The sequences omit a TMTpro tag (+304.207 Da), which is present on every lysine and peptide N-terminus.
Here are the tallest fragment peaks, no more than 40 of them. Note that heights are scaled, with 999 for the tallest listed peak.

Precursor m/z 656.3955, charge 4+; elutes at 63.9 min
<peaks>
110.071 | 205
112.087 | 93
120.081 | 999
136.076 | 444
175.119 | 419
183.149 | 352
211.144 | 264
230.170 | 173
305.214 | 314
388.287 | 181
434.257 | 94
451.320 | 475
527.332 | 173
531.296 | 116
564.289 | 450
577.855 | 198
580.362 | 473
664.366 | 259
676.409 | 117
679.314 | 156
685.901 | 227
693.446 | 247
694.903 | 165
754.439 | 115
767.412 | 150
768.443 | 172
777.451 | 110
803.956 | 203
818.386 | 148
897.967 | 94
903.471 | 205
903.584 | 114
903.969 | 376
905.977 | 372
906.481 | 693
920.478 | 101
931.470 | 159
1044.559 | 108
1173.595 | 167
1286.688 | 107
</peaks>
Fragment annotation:
m/z 451.320: y1
m/z 580.362: y2
m/z 693.446: y3
m/z 903.584: y5
m/z 527.332: b5^2
m/z 577.855: b6^2
m/z 694.903: b8^2
m/z 768.443: b9^2
m/z 803.956: b10^2
m/z 685.901: b8-H2O^2
m/z 120.081: imm F
m/z 305.214: whole tag
Possible identities:
  TGTGKTFSFAIPLIEK, 0.99
Modifications: only the fixed ones | Precursor error: -3.2 ppm | Explained intensity: 38% | Bonds covered: 9 of 15 | Taxon: Homo sapiens | Precursor neutral mass: 2621.553 Da | Stretches of unproven order: T1-K5, F7-S8, P12-L13

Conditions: The biological material was derived from Homo sapiens. Conditions of this sample: strain: LNCaP; material: nuclear lysate. Digestion was done with trypsin. MS2 spectra: HCD, acquired on Orbitrap Exploris 480.